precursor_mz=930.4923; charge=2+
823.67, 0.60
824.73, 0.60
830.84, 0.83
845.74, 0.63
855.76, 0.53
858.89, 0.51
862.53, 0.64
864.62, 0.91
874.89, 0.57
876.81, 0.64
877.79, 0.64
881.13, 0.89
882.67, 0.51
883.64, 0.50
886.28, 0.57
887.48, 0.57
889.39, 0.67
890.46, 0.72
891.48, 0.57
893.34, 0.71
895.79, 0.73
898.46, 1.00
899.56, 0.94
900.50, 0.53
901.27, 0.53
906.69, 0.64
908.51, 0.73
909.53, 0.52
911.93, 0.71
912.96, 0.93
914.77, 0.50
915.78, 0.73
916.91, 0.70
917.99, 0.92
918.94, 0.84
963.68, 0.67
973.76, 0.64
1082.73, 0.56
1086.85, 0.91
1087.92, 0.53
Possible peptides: {"VPEGEYVLQTAAASVLGR": 0.60}
Measured neutral mass: 1858.970 Da
Peak assignments: y9 at 845.74, y10 at 973.76, y11 at 1086.85, y11 isotope at 1087.92

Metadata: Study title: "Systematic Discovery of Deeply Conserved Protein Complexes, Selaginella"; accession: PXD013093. Source organism: Selaginella moellendorffii. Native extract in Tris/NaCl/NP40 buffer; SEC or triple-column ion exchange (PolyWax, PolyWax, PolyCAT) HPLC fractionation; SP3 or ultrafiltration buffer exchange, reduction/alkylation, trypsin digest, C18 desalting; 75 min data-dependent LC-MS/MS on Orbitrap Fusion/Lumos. The sample: run type: fraction series; material: green tissue; extract: native protein extract, size exclusion chromatography; fraction: SEC fraction 26. The peptides result from digestion with trypsin. Instrument for these spectra: Orbitrap Fusion Lumos. Low-resolution MS/MS; allow 0.5 m/z on fragment masses.